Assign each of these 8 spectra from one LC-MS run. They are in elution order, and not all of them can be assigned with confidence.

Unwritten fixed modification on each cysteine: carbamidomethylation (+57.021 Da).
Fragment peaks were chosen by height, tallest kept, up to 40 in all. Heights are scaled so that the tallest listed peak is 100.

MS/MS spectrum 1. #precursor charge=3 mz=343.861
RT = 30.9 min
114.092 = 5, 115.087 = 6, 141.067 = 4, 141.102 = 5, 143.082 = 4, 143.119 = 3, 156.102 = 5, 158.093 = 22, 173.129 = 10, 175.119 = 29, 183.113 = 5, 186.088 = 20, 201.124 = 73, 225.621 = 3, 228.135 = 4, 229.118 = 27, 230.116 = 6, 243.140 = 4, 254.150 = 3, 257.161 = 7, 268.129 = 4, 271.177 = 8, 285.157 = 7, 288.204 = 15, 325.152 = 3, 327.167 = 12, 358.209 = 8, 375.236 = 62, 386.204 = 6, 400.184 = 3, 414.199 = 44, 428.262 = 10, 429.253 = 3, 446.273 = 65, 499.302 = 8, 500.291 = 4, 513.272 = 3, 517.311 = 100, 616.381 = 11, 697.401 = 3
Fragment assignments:
m/z 175.12: y1
m/z 288.20: y2
m/z 375.24: y3
m/z 446.27: y4
m/z 517.31: y5
m/z 616.38: y6
m/z 229.12: b2
m/z 414.20: b4
m/z 513.27: b5
m/z 158.09: y1-NH3
m/z 271.18: y2-NH3
m/z 358.21: y3-NH3
m/z 428.26: y4-H2O
m/z 499.30: y5-H2O
m/z 325.15: b3-H2O
m/z 201.12: a2
m/z 386.20: a4
m/z 115.09: internal-AA-CO
m/z 143.08: internal-AA
m/z 186.09: internal-NA
m/z 228.14: internal-IN
m/z 230.12: internal-AAS
m/z 285.16: internal-NAV
Ranking:
1) DINAVAASLR (confidence 99%)

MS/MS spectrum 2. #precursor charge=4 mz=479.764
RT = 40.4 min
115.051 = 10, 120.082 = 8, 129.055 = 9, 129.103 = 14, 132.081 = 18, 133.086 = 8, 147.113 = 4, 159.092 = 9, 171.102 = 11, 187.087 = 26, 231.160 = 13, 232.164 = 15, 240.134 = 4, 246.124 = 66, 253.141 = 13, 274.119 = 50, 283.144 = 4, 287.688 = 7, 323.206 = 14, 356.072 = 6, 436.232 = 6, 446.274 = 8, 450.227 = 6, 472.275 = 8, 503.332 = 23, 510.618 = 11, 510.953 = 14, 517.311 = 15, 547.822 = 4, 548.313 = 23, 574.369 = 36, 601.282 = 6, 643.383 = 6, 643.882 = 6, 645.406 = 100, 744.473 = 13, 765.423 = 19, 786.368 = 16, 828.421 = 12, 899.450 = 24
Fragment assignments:
m/z 147.11: y1
m/z 503.33: y4
m/z 574.37: y5
m/z 287.69: y5++
m/z 645.41: y6
m/z 323.21: y6++
m/z 744.47: y7
m/z 643.38: y12++
m/z 472.28: y13+++
m/z 765.42: y14++
m/z 510.62: y14+++
m/z 548.31: y15+++
m/z 274.12: b2
m/z 129.10: y1-H2O
m/z 246.12: a2
m/z 159.09: imm. W
m/z 510.95: y14+++ isotope
m/z 643.88: y12++ isotope
Ranking:
1) SWIN[+0.9840]EKDINAVAASLRK (confidence 70%)
2) SWINEKDIN[+0.9840]AVAASLRK (confidence 25%)

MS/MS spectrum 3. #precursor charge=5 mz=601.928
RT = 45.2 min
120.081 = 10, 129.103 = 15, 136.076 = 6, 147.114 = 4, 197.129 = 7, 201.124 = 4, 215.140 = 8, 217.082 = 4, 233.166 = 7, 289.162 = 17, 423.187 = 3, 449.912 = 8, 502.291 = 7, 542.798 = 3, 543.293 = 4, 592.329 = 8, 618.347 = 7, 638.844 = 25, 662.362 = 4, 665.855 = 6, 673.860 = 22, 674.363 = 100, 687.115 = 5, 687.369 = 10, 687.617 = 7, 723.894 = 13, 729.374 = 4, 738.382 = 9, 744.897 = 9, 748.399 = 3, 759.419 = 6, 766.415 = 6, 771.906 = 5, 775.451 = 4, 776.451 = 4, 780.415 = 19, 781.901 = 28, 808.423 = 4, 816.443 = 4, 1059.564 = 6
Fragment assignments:
m/z 289.16: y2
m/z 638.84: y11++
m/z 674.36: y12++
m/z 449.91: y12+++
m/z 723.89: y13++
m/z 759.42: y14++
m/z 816.44: y15++
m/z 662.36: b5
m/z 775.45: b6
m/z 744.90: b12++
m/z 780.42: b13++
m/z 665.86: y12-NH3++
m/z 771.91: b13-NH3++
m/z 233.17: a2
m/z 201.12: internal-SL
m/z 120.08: imm. F
Ranking:
1) LFKSWINEKDINAVAASLRKVSMDNR (confidence 90%)

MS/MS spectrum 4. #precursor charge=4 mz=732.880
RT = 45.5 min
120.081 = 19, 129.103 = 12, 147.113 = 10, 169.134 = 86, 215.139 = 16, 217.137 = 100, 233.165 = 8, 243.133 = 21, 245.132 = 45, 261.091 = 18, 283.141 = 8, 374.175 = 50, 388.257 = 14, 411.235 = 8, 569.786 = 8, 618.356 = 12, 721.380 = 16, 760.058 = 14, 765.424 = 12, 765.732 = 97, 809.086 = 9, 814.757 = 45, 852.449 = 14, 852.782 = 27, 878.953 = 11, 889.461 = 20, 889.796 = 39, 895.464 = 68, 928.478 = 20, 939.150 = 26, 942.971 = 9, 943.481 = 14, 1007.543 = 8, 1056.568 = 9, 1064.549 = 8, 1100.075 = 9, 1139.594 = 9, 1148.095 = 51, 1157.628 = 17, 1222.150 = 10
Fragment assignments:
m/z 147.11: y1
m/z 388.26: y4
m/z 765.42: y7
m/z 928.48: y8
m/z 1056.57: y9
m/z 1157.63: y10
m/z 721.38: y12++
m/z 878.95: y15++
m/z 942.97: y16++
m/z 1148.10: y20++
m/z 765.73: y20+++
m/z 814.76: y21+++
m/z 852.45: y22+++
m/z 895.46: y23+++
m/z 939.15: y24+++
m/z 245.13: b2
m/z 374.18: b3
m/z 129.10: y1-H2O
m/z 217.14: a2
m/z 215.14: internal-EL-CO
m/z 243.13: internal-EL
m/z 261.09: internal-ME
m/z 283.14: internal-PAN
m/z 411.24: internal-PANK
m/z 120.08: imm. F
m/z 852.78: y22+++ isotope
m/z 943.48: y16++ isotope
Ranking:
1) LMELFPANKQSVEHFTKYFTEAGLK (confidence 99%)

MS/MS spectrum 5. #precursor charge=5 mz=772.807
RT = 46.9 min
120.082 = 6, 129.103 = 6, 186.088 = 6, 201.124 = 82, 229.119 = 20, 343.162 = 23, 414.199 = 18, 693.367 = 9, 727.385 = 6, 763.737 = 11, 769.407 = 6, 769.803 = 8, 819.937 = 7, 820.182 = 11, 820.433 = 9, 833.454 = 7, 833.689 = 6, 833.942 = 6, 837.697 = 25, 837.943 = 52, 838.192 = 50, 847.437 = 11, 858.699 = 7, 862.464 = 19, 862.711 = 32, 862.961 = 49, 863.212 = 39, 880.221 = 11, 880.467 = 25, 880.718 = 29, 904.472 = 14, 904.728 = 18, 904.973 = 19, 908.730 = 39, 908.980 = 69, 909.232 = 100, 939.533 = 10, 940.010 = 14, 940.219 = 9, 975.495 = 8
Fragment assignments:
m/z 847.44: y7
m/z 975.50: y8
m/z 693.37: y12++
m/z 763.74: y19+++
m/z 229.12: b2
m/z 343.16: b3
m/z 414.20: b4
m/z 129.10: y1-H2O
m/z 201.12: a2
m/z 769.41: parent-NH3^5
m/z 120.08: imm. F
Ranking:
1) DINAVAASLRKVSMDNRLMELFPANKQSVEHFTK (confidence 60%)
2) none of these (confidence 40%)

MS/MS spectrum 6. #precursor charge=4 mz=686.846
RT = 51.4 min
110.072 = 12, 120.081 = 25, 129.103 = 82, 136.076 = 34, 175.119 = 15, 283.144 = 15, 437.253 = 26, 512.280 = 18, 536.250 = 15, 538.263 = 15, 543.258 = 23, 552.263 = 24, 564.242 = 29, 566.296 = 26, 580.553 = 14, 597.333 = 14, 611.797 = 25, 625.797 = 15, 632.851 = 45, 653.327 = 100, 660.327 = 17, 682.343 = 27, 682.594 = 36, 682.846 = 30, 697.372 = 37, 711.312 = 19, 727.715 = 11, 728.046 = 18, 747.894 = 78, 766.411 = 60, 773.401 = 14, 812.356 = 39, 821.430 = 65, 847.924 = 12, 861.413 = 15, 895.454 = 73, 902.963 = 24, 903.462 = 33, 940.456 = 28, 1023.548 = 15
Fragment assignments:
m/z 175.12: y1
m/z 437.25: y3
m/z 566.30: y4
m/z 653.33: y5
m/z 766.41: y6
m/z 895.45: y7
m/z 1023.55: y8
m/z 512.28: y8++
m/z 597.33: y10++
m/z 632.85: y11++
m/z 697.37: y12++
m/z 747.89: y13++
m/z 821.43: y14++
m/z 902.96: y15++
m/z 727.72: y18+++
m/z 773.40: y19+++
m/z 564.24: b5
m/z 711.31: b6
m/z 812.36: b7
m/z 940.46: b8
m/z 552.26: b9++
m/z 625.80: b10++
m/z 861.41: b15++
m/z 660.33: b17+++
m/z 543.26: b9-H2O++
m/z 536.25: a5
m/z 682.34: parent-H2O++++
m/z 682.59: parent-NH3++++
m/z 110.07: imm. H
m/z 120.08: imm. F
m/z 136.08: imm. Y
m/z 682.85: parent-NH3++++ isotope
m/z 728.05: y18+++ isotope
m/z 903.46: y15++ isotope
Ranking:
1) [-17.0265]-QSVEHFTKYFTEAGLKELSEYVR (confidence 99%)

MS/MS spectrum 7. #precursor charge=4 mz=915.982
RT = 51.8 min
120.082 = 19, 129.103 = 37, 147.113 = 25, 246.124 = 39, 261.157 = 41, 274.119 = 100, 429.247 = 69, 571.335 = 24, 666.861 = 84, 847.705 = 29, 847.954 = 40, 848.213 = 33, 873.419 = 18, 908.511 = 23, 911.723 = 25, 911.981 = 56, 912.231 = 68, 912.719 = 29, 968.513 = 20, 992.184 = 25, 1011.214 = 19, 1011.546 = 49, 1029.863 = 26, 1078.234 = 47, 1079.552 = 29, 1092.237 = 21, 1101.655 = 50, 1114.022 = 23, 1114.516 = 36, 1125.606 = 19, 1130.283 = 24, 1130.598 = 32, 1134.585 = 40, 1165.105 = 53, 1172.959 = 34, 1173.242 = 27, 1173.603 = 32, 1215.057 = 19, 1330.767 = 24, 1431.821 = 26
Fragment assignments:
m/z 147.11: y1
m/z 261.16: y2
m/z 429.25: y4
m/z 666.86: y11++
m/z 968.51: y26+++
m/z 1011.21: y27+++
m/z 1092.24: y29+++
m/z 847.71: y30++++
m/z 274.12: b2
m/z 873.42: b7
m/z 1165.11: b21++
m/z 1078.23: b28+++
m/z 129.10: y1-H2O
m/z 246.12: a2
m/z 911.72: parent-NH3++++
m/z 120.08: imm. F
m/z 847.95: y30++++ isotope
m/z 911.98: parent-NH3++++ isotope
m/z 912.23: parent-NH3++++ 2nd isotope
m/z 1011.55: y27+++ isotope
Ranking:
1) SWINEKDINAVAASLRKVSMDNRLMELFPANK (confidence 90%)

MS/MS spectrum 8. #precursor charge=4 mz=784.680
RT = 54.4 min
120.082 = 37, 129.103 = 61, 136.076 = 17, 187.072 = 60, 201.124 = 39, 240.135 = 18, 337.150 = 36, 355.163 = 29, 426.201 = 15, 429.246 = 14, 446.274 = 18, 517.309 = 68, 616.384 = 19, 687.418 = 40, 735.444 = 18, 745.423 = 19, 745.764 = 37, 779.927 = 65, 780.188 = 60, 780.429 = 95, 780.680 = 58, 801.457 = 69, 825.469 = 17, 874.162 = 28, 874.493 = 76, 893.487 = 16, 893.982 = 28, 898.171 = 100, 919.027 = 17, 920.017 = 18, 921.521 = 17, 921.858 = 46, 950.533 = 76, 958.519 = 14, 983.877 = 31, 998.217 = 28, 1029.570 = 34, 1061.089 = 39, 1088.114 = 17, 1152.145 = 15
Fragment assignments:
m/z 446.27: y4
m/z 517.31: y5
m/z 616.38: y6
m/z 687.42: y7
m/z 801.46: y8
m/z 1029.57: y10
m/z 893.98: y16++
m/z 1088.11: y19++
m/z 1152.15: y20++
m/z 874.16: y23+++
m/z 921.52: y25+++
m/z 950.53: y26+++
m/z 187.07: b2
m/z 429.25: y4-NH3
m/z 355.16: b4-H2O
m/z 426.20: b5-H2O
m/z 779.93: parent-H2O++++
m/z 780.19: parent-NH3++++
m/z 201.12: internal-SL
m/z 120.08: imm. F
m/z 874.49: y23+++ isotope
m/z 921.86: y25+++ isotope
Ranking:
1) EGVSAAFAVKLFKSWINEKDINAVAASLR selected as M+1 (confidence 85%)
2) none of these (confidence 15%)

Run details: Source species: Homo sapiens. Proteins were proteolysed with trypsin. Fragmented by HCD.